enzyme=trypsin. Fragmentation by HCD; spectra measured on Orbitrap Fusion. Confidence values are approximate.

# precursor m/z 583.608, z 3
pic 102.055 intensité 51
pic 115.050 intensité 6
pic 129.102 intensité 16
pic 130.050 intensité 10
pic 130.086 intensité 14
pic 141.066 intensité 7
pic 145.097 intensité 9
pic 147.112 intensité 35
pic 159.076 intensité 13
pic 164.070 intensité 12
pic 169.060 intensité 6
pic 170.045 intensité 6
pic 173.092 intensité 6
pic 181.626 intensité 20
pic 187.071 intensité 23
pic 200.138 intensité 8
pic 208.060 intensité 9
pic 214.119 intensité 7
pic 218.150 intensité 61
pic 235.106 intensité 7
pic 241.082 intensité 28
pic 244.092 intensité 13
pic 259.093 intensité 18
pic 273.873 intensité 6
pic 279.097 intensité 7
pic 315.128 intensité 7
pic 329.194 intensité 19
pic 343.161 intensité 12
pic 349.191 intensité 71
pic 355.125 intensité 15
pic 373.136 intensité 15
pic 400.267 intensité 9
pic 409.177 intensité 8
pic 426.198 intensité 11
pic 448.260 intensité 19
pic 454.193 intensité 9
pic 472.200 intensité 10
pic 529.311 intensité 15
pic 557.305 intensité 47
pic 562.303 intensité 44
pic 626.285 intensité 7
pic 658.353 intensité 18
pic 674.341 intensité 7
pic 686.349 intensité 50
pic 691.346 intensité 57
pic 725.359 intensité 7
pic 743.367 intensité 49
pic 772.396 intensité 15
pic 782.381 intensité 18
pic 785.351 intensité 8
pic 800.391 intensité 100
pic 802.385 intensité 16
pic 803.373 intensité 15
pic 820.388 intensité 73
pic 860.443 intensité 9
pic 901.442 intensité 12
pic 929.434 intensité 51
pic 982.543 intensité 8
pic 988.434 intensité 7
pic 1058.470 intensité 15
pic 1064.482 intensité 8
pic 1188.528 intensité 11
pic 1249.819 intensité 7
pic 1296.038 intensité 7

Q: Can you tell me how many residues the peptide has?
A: It has 16 residues.

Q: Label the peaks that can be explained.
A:
102.055	imm. E
115.050	GG internal
129.102	y1-H2O
130.086	y1-NH3
145.097	a2
147.112	y1
159.076	EG-CO internal
169.060	EG-H2O internal
173.092	b2
187.071	EG internal
200.138	y2-H2O
214.119	NV internal
218.150	y2
241.082	EE-H2O internal
244.092	EN internal
259.093	EE internal
329.194	b3
343.161	ENV internal
349.191	y3
355.125	EEN-H2O internal
373.136	EEN internal
448.260	y4
529.311	a5
557.305	b5
562.303	y5
658.353	a6
686.349	b6
691.346	y6
725.359	b7-H2O
743.367	b7
772.396	a8
782.381	b8-H2O
800.391	b8
802.385	y7-H2O
820.388	y7
901.442	a9
929.434	b9
988.434	y9-H2O
1058.470	b10

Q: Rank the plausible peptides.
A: ATRVEEGGEEENVMAK
Certainty: 99%
Other possibilities: -

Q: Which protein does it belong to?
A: Photosystem I assembly factor PSA3, chloroplastic (PSA3, Q9M3C6), residues 238 to 253; number of other genes with the same peptide: 1.

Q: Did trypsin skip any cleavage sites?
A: The number of missed sites is 1: after R3.